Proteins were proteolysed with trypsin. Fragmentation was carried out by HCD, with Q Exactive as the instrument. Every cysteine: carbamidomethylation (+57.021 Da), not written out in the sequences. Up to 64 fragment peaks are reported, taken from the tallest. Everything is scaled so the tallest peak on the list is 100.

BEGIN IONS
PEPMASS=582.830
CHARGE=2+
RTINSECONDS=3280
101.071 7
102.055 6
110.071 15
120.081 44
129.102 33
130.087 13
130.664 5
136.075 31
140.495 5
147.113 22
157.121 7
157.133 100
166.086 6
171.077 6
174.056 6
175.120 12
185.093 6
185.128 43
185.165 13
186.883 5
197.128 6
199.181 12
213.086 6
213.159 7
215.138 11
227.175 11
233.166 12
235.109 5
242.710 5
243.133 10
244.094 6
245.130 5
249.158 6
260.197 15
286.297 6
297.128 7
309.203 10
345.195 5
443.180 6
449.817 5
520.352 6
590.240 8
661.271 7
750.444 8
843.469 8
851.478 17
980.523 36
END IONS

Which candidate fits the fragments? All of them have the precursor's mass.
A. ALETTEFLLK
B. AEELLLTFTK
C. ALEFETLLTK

Answer: A

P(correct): 99%
Fragment matches:
157.133 a2
120.081 imm(F)
185.128 b2
980.523 y8
129.102 y1-H2O
147.113 y1
851.478 y7
260.197 y2
130.087 y1-NH3
199.181 int LL-CO
227.175 int LL
215.138 int LE-CO
243.133 int LE
750.444 y6
520.352 y4
102.055 imm(E)